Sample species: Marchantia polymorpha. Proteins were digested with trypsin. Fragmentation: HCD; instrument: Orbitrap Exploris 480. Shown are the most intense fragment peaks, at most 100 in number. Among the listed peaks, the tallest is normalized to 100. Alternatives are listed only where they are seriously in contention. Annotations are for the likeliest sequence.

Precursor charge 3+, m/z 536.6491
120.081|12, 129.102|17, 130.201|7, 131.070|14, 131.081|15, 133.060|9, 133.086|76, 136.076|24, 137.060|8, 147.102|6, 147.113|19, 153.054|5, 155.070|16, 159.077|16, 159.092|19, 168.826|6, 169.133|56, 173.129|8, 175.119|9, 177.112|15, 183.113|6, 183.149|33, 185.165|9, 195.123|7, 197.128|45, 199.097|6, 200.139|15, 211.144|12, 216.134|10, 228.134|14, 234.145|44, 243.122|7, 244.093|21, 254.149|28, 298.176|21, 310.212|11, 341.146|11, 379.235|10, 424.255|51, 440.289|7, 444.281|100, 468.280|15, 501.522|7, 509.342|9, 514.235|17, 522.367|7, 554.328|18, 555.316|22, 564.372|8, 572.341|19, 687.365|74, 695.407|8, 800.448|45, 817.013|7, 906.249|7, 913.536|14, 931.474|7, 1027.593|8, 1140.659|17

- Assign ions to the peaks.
  129.102,y1-H2O
131.081,a2
147.113,y1
159.077,b2
169.133,internal-PV-CO
183.149,internal-LP-CO
197.128,internal-PV
200.139,internal-LN-CO
211.144,internal-LP
216.134,y2-H2O
228.134,internal-LN
234.145,y2
244.093,internal-DQ
254.149,b3-H2O
298.176,internal-SLP
310.212,internal-LPV
341.146,internal-DQP
424.255,internal-PVLN
440.289,a5
444.281,y4
468.280,b5
554.328,y5-H2O
555.316,y5-NH3
572.341,y5
687.365,y6
695.407,b7
800.448,y7
913.536,y8
1140.659,y10

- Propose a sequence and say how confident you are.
  #1 ASLPVLNLLDQPISK (high, 99%)

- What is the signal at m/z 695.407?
  The peak at m/z 695.407 comes from b7, that is, the first 7 residues (ASLPVLN), charge 1+.

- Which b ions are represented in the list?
  b2, b5 and b7.